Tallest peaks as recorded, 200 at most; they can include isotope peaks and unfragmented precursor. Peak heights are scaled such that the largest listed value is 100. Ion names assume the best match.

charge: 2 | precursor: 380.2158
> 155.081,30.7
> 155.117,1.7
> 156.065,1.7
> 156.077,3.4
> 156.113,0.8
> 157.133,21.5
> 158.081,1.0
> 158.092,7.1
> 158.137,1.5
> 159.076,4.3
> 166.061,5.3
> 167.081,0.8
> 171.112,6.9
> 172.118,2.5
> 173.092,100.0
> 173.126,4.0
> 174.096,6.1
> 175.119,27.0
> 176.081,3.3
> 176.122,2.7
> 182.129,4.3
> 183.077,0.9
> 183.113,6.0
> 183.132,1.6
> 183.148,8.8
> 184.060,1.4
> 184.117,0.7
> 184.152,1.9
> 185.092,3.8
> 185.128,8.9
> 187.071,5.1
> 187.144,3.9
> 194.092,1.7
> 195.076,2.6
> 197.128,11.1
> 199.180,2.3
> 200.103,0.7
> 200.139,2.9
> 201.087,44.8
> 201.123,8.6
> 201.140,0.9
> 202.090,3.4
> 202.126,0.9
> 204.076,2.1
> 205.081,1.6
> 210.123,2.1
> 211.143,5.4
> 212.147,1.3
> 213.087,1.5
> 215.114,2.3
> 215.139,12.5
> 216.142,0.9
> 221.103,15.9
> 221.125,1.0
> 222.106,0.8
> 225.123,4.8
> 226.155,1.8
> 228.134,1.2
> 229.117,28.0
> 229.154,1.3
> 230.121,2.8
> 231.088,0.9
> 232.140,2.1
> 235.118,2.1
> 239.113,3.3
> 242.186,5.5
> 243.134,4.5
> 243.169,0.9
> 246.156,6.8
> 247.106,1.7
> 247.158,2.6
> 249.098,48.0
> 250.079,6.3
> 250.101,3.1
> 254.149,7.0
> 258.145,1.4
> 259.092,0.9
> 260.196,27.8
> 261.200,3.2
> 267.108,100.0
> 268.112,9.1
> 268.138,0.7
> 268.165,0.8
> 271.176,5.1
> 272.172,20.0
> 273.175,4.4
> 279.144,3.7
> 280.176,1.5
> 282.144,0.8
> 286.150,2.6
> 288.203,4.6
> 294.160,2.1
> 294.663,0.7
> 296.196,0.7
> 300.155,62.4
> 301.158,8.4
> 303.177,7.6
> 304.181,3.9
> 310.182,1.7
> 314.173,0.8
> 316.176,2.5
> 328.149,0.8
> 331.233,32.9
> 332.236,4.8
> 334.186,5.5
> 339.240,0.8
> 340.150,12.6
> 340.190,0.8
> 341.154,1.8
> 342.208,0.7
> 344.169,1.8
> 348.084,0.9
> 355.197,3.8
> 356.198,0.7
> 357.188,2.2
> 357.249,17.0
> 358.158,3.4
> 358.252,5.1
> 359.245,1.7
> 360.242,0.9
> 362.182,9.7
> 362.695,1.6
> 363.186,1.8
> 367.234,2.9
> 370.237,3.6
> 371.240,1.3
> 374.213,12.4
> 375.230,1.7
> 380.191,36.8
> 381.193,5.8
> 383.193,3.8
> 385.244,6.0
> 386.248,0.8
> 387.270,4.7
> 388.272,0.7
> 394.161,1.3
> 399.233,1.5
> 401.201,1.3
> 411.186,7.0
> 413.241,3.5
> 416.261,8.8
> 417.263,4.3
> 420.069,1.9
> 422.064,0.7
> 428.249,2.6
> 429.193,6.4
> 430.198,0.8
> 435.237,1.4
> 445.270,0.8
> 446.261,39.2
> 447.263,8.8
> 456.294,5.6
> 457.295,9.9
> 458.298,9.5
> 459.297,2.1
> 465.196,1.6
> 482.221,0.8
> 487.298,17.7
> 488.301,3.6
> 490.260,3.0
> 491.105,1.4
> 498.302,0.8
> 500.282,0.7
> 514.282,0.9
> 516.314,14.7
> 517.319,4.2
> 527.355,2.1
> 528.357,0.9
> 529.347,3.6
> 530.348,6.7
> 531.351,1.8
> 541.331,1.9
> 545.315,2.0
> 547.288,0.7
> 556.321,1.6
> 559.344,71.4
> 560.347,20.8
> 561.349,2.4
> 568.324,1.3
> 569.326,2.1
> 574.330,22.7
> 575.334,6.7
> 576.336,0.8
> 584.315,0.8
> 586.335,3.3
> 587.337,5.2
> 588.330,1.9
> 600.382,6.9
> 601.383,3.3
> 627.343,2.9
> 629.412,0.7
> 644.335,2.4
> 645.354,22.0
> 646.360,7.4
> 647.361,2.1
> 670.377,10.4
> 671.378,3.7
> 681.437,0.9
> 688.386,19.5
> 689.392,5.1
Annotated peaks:
260.196 y2+ +LK
331.233 y3+ +A
446.261 y4+ +D
559.344 y5+ +I
280.176 y5++
688.386 y6+ +E
201.087 b2+ +AE
314.173 b3+ +I
429.193 b4+ +D
242.186 y2-H2O+
243.169 y2-NH3+
428.249 y4-H2O+
541.331 y5-H2O+
670.377 y6-H2O+
183.077 b2-H2O+
411.186 b4-H2O+
482.221 b5-H2O+
173.092 a2+
401.201 a4+
300.155 internal IDA
340.150 internal EID-H2O
358.158 internal EID
413.241 internal IDAL
174.096 a2+ isotope
202.090 b2+ isotope
261.200 y2+ isotope
301.158 internal IDA isotope
332.236 y3+ isotope
341.154 internal EID-H2O isotope
430.198 b4+ isotope
447.263 y4+ isotope
560.347 y5+ isotope
561.349 y5+ 2nd isotope
671.378 y6-H2O+ isotope
689.392 y6+ isotope
Possible sequences:
1. AEIDALK [65%]
2. AEIDAIK [30%]
The sequence fits with Ile and with Leu.
Precursor neutral mass: 758.417 Da

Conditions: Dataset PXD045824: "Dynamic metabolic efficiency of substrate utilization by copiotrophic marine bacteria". The study's record names Alteromonas macleodii and Ruegeria pomeroyi DSS-3. Proteins were proteolysed with trypsin. Instrument | Orbitrap Fusion.